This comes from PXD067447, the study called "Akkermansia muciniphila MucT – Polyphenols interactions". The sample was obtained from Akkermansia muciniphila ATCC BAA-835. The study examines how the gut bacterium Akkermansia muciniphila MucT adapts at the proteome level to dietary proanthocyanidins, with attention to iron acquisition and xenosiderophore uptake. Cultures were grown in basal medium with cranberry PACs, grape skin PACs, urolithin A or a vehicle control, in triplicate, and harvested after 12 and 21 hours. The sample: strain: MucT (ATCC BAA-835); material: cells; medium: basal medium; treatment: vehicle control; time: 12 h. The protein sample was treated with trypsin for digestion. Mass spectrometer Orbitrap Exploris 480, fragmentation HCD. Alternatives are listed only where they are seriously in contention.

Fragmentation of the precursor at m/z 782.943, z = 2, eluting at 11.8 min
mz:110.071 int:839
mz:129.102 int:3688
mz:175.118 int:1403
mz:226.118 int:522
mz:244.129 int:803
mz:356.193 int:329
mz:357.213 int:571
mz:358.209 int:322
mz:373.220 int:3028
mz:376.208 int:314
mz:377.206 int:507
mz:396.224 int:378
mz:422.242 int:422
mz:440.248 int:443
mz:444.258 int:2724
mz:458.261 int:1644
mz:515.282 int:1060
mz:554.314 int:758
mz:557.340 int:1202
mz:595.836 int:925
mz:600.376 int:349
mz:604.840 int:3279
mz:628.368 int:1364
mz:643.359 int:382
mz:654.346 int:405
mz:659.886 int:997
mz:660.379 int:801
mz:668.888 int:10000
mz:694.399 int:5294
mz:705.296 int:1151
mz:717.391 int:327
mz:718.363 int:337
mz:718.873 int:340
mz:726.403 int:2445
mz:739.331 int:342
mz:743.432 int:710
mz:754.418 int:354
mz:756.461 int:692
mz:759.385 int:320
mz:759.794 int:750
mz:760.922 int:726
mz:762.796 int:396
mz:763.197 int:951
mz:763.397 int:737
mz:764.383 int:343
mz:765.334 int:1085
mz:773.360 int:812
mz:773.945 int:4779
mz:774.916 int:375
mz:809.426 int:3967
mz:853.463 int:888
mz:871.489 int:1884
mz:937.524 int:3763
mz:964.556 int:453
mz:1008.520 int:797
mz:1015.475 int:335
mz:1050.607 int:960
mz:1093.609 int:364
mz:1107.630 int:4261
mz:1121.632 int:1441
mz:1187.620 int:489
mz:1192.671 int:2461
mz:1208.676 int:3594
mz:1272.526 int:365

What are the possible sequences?
LDKTGLKDHLAPTR
Probability: 99%

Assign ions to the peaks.
110.07 -> immonium H; 175.12 -> y1; 244.13 -> int. DK; 356.19 -> y3-NH3; 357.21 -> b3; 373.22 -> y3; 440.25 -> b4-H2O; 444.26 -> y4; 458.26 -> b4; 515.28 -> b5; 554.31 -> y10²⁺; 557.34 -> y5; 595.84 -> y11-H2O²⁺; 600.38 -> a6; 604.84 -> y11²⁺; 628.37 -> b6; 659.89 -> y12-H2O²⁺; 660.38 -> y12-NH3²⁺; 668.89 -> y12²⁺; 694.40 -> y6; 717.39 -> y13-H2O²⁺; 726.40 -> y13²⁺; 756.46 -> b7; 773.95 -> precursor-H2O²⁺; 809.43 -> y7; 871.49 -> b8; 937.52 -> y8; 1050.61 -> y9; 1107.63 -> y10; 1121.63 -> b10; 1192.67 -> b11; 1208.68 -> y11

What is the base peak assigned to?
m/z 668.888, ion y12²⁺, the last 12 residues (KTGLKDHLAPTR), charge 2+.

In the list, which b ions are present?
b3, b4, b5, b6, b7, b8, b10 and b11.

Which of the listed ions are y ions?
y1, y3, y4, y5, y6, y7, y8, y9, y10, y11, y12 and y13.